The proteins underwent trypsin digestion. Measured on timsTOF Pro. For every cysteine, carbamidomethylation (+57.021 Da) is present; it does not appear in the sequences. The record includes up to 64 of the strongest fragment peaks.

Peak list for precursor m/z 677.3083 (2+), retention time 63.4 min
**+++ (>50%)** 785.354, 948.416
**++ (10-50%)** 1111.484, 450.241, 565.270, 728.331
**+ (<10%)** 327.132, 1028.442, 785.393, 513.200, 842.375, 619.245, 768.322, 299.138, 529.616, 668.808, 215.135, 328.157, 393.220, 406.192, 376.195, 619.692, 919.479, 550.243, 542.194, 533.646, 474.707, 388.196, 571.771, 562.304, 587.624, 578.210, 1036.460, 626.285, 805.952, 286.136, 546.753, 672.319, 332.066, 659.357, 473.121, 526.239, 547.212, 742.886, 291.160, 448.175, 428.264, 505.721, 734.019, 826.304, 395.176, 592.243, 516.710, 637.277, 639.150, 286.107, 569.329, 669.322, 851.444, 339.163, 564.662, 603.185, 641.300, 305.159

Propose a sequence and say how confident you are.
#1 EIYYGYDGAFR [0.99]

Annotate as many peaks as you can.
a2 215.14 | internal-YY-CO 299.14 | y2-NH3 305.16 | internal-YY 327.13 | y3-NH3 376.20 | y3 393.22 | b3 406.19 | y4 450.24 | y8²⁺ 474.71 | internal-YYGY 547.21 | y5 565.27 | b5 626.29 | p-NH3²⁺ 668.81 | y6 728.33 | y7-NH3 768.32 | y7 785.35 | y8 948.42 | y9 1111.48